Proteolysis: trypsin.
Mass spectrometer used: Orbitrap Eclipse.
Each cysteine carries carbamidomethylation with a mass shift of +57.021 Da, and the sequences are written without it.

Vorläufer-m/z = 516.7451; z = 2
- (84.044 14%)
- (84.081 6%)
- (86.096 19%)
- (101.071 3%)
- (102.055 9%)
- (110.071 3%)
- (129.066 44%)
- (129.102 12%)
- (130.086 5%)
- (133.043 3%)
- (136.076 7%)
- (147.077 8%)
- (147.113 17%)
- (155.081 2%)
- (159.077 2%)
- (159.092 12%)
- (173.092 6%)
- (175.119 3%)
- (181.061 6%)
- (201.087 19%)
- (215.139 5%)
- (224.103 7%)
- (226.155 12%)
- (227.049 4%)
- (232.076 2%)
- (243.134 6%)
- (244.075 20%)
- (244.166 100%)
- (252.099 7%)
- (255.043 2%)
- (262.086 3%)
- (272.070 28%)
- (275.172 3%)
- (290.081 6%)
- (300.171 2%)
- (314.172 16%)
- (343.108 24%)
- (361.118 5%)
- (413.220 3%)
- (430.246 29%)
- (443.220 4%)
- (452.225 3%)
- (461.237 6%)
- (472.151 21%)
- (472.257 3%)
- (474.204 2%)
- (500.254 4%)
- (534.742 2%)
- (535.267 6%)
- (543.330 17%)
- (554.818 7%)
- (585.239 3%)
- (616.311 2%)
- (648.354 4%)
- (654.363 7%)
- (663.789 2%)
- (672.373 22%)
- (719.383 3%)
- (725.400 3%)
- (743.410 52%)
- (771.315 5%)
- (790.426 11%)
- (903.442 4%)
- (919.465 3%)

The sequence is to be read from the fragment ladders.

At charge 2+, a precursor m/z of 516.7451 gives a neutral mass of 1031.476 Da.

From the C-terminus, the y series, with water plus one proton (19.018) as its origin:
y1 147.113: +128.095 = K
y2 244.166: +97.053 = P
y3 430.246: +186.080 = W
y4 543.330: +113.084 = L/I
y5 672.373: +129.043 = E
y6 743.410: +71.037 = A
y7 903.442: +160.032 = C(+57.02)
The gap from the last y ion to the whole peptide (MH+) is 129.04, which corresponds to E

The b-ion series, read from the N-terminus, with a start of 1.007 (one proton):
b2 290.081: +289.074 = maybe C(+57.02) + E; order not shown
b3 361.118: +71.037 = A

Assigned peptide ECAELWPK, theoretical mass 1031.475 Da. The ladders do not distinguish L from I.

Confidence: 0.99
Labelled peaks: 84.044 [imm E-H2O] | 84.081 [imm K-NH3] | 86.096 [imm L/I] | 102.055 [a1] | 129.102 [y1-H2O] | 130.086 [y1-NH3] | 133.043 [imm C(cam)] | 147.113 [y1] | 159.092 [imm W] | 173.092 [AE-CO internal] | 201.087 [AE internal] | 215.139 [EL-CO internal] | 226.155 [y2-H2O] | 232.076 [CA internal] | 243.134 [EL internal] | 244.166 [y2] | 262.086 [a2] | 272.070 [b2-H2O] | 290.081 [b2] | 300.171 [LW internal] | 314.172 [AEL internal] | 343.108 [b3-H2O] | 361.118 [b3] | 413.220 [y3-NH3] | 430.246 [y3] | 443.220 [y7-H2O++] | 452.225 [y7++] | 472.151 [b4-H2O] | 474.204 [CAEL internal] | 500.254 [AELW internal] | 543.330 [y4] | 585.239 [b5-H2O] | 654.363 [y5-H2O] | 672.373 [y5] | 725.400 [y6-H2O] | 743.410 [y6] | 771.315 [b6-H2O] | 903.442 [y7]